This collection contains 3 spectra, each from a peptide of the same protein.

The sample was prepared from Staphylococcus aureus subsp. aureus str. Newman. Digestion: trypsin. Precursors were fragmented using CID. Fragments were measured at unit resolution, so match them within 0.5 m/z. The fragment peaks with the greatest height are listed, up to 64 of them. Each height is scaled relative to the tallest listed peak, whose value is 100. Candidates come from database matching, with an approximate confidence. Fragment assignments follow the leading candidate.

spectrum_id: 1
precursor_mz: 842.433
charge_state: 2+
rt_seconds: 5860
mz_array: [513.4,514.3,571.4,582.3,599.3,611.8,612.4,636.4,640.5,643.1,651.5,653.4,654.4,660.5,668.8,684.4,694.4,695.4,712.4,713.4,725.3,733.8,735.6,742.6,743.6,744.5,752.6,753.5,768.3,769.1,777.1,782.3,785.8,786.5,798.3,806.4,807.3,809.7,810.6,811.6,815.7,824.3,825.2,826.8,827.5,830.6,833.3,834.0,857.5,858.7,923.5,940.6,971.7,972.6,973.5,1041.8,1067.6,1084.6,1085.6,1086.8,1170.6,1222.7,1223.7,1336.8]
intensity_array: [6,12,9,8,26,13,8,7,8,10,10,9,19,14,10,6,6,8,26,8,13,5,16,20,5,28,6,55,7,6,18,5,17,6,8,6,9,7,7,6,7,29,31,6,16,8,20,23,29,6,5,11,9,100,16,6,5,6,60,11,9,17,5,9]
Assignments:
- 514.3: y4
- 744.5: y6
- 857.5: y7
- 972.6: y8
- 1085.6: y9
- 1222.7: y10
- 1336.8: y11
- 742.6: y12++
- 785.8: y13++
- 599.3: b5
- 712.4: b6
- 827.5: b7
- 940.6: b8
- 1170.6: b10
- 1067.6: y9-H2O
- 777.1: y13-H2O++
- 582.3: b5-NH3
- 694.4: b6-H2O
- 695.4: b6-NH3
- 810.6: b7-NH3
- 923.5: b8-NH3
- 571.4: a5
- 684.4: a6
- 833.3: precursor-H2O++
- 713.4: b6 iso1
- 858.7: y7 iso1
- 973.5: y8 iso1
- 1086.8: y9 iso1
- 1223.7: y10 iso1
Top candidate: ISFNHIDITESLER[Label:13C(6)15N(4)]
Conf.: 0.99

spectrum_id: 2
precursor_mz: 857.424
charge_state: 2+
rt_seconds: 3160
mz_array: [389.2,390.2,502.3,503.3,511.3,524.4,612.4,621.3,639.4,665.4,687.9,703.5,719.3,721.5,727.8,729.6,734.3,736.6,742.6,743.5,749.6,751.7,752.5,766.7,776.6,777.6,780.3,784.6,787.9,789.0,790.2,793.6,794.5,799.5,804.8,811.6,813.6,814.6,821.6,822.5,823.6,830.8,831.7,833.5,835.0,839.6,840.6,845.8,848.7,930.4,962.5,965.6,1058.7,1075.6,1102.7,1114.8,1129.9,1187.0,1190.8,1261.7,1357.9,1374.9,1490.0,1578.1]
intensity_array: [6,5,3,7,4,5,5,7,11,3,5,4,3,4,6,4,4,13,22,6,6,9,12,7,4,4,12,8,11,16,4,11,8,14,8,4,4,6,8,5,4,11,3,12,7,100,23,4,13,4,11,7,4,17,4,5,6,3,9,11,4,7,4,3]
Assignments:
- 511.3: y5
- 612.4: y6
- 749.6: y7
- 962.5: y9
- 1075.6: y10
- 1190.8: y11
- 1261.7: y12
- 1490.0: y14
- 789.0: y15++
- 524.4: b5
- 639.4: b6
- 752.5: b7
- 965.6: b9
- 1102.7: b10
- 1058.7: y10-NH3
- 736.6: y14-H2O++
- 833.5: b8-H2O
- 848.7: precursor-H2O++
Top candidate: HSDIADLVNHTNGQGK[Label:13C(6)15N(2)]
Conf.: 0.99

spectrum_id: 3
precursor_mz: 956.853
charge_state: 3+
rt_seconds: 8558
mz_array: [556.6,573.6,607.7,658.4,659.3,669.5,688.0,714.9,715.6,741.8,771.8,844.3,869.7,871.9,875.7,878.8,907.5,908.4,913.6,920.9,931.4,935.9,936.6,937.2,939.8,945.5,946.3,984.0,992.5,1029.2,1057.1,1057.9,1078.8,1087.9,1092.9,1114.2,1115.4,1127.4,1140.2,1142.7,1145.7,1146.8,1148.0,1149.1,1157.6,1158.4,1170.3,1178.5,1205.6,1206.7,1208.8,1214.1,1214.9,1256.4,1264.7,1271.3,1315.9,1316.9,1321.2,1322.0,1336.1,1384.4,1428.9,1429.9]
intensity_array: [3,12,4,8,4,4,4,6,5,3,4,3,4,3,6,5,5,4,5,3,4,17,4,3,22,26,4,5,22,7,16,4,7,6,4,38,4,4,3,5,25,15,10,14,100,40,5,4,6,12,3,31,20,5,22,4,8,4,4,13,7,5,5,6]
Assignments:
- 669.5: y5
- 1145.7: y9
- 573.6: y9++
- 1315.9: y11
- 1428.9: y12
- 878.8: y15++
- 935.9: y16++
- 992.5: y17++
- 1057.1: y18++
- 1214.1: y21++
- 1264.7: y22++
- 556.6: b5
- 1157.6: y20++ or b21++
- 1146.8: y9 iso1
- 1316.9: y11 iso1
- 1429.9: y12 iso1
Top candidate: LNNTLSNEINTLIIGIPEHLNQLER[Label:13C(6)15N(4)]
Conf.: 0.99

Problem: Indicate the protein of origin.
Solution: Probable cytosol aminopeptidase (ampA, A0A0H3K700).

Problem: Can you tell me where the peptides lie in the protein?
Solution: LNNTLSNEINTLIIGIPEHLNQLER (5-29), ISFNHIDITESLER (30-43), HSDIADLVNHTNGQGK (422-437).

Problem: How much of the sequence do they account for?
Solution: 55 of the 491 residues, or 11%.